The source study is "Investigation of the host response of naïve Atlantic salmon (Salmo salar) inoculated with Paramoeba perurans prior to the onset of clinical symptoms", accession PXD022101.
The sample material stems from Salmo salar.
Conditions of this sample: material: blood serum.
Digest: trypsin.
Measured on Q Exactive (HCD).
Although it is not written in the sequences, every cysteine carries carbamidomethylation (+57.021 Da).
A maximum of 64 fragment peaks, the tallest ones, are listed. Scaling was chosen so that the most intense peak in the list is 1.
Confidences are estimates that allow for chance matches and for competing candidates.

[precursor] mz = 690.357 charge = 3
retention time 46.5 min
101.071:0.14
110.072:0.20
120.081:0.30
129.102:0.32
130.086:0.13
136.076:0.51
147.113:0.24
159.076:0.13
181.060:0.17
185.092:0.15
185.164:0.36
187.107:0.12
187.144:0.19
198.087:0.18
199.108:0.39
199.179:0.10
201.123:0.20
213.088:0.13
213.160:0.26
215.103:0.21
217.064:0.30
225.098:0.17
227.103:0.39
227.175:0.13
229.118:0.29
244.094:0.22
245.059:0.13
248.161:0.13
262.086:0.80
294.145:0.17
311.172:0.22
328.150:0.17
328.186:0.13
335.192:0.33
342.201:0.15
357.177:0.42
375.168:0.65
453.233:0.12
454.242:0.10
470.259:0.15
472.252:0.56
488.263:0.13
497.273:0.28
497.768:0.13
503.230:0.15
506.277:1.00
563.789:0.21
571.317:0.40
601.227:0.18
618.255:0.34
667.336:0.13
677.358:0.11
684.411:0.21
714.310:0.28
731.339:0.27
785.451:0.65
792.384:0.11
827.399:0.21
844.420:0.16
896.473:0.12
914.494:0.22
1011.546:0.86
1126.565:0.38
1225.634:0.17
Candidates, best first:
1) M[Oxidation]NLQDLLVDPETIVHSTK, secure, 99%
Chemical formula: C89H149N23O31S
Share of listed intensity explained: 85%
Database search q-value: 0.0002
Organism: Salmo salar
Peak identities:
y9 2+: 506.28
y9: 1011.55
b2: 262.09
b3: 375.17
y7: 785.45
y4: 472.25
int LQD: 357.18
y5: 571.32
int PE: 227.10
int PE-CO: 199.11
y10: 1126.57
int LV-CO: 185.16
b5: 618.26
y3: 335.19
y1-H2O: 129.10
int DL: 229.12
y9-H2O 2+: 497.27
b6-NH3: 714.31
b6: 731.34
int LV: 213.16
y1: 147.11
y8: 914.49
b3-CH4SO: 311.17
int QD: 244.09
y10 2+: 563.79
b7-NH3: 827.40
int VD: 215.10
int DL-CO: 201.12
imm(H): 110.07
b5-NH3: 601.23
b2-CH4SO: 198.09
int HS: 225.10
int PET: 328.15
y11: 1225.63
b7: 844.42
int DP-CO: 185.09
int LQDL: 470.26
int DLL: 342.20
b4: 503.23
imm(Q): 101.07
y1-NH3: 130.09
b2-NH3: 245.06
y2: 248.16
b6-CH4SO: 667.34
int LVD: 328.19
y9-NH3 2+: 497.77
int LL: 227.18
int DP: 213.09
int VD-CO: 187.11
int PETIVH: 677.36
y4-H2O: 454.24
int LL-CO: 199.18